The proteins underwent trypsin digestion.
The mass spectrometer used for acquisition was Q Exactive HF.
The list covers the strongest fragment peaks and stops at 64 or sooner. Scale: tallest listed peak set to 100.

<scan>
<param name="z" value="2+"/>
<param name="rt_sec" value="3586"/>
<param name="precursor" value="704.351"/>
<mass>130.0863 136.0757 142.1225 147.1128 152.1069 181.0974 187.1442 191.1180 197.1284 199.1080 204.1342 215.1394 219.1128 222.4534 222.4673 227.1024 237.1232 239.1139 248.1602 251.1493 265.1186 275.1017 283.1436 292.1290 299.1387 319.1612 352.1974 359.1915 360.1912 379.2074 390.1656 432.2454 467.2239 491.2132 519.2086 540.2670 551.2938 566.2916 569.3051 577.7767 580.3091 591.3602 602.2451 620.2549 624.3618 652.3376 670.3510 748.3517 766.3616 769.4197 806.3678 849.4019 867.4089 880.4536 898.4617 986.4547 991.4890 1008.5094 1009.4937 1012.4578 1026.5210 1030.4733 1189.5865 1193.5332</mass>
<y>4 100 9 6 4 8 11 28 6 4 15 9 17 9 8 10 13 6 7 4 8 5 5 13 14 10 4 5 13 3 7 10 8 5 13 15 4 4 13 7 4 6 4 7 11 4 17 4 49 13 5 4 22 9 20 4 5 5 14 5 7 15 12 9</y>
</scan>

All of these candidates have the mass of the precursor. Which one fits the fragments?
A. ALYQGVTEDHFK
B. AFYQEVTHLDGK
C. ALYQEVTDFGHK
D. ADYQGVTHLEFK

AFYQEVTHLDGK, choice B. The b and y ions that match come to 1 for A, 11 for B, 1 for C and 1 for D.

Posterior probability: 99%
Labelled peaks: 130.0863 is y1-17, 136.0757 is Imm-Y, 147.1128 is y1, 191.1180 is a2, 204.1342 is y2, 219.1128 is b2, 239.1139 is int. TH, 251.1493 is int. HL, 292.1290 is int. YQ, 319.1612 is y3, 352.1974 is int. THL, 432.2454 is y4, 467.2239 is int. EVTH, 551.2938 is y5-18, 569.3051 is y5, 652.3376 is y6-18, 670.3510 is y6, 769.4197 is y7, 880.4536 is y8-18, 898.4617 is y8, 1008.5094 is y9-18, 1009.4937 is y9-17, 1026.5210 is y9, 1189.5865 is y10